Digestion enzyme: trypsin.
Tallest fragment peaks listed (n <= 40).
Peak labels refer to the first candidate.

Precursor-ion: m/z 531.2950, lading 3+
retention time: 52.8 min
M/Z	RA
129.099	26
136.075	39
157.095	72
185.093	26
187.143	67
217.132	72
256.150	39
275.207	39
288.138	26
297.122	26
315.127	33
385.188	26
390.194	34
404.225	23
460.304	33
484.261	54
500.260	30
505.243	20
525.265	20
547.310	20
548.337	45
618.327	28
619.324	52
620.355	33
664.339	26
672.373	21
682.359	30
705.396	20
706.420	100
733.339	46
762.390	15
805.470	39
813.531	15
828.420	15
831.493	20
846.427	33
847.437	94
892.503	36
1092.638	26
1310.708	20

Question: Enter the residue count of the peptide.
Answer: 16 amino acid residues.

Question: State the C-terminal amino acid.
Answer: K, lysine.

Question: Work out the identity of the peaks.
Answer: 275.207 -> y2+; 548.337 -> y5+; 706.420 -> y7+; 805.470 -> y8+; 892.503 -> y9+; 1092.638 -> y11+; 1310.708 -> y13+; 185.093 -> b2+; 682.359 -> b7-H2O+; 157.095 -> a2+

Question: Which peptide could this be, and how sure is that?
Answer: SPPFASLSVSASSVKK
Chance of being right: 99%

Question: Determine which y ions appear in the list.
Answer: y2, y5, y7, y8, y9, y11 and y13.

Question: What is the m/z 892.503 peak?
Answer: mz=892.503; ion=y9+; description=the last 9 residues (SVSASSVKK), charge 1+